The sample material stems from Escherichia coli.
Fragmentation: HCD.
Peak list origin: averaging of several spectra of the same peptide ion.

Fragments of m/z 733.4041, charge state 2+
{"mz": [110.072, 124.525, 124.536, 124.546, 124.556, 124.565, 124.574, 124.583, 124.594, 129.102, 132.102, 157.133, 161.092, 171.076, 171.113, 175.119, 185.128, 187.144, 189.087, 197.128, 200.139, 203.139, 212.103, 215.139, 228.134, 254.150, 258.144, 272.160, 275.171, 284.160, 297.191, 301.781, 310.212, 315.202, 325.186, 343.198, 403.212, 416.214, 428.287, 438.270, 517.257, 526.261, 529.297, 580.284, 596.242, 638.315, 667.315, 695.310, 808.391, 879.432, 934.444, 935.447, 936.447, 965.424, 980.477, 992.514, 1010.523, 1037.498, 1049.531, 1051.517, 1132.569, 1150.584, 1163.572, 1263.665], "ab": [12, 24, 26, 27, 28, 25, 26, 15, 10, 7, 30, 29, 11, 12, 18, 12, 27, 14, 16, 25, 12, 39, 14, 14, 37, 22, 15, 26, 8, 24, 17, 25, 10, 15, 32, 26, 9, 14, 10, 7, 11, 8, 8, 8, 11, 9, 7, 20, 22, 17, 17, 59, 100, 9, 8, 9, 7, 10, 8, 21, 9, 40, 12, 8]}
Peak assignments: {"b11": 1150.584, "y2": 203.139, "y1": 132.102, "y2-H2O": 185.128, "b2": 258.144, "imm(H)": 110.072, "b10": 1037.498, "b11-H2O": 1132.569, "b12": 1263.665, "b9": 980.477}
Plausible peptides:
1. KEGHGQLTEGILAL [0.90]
Chemical formula: C64H108N18O21; Intensity explained: 16%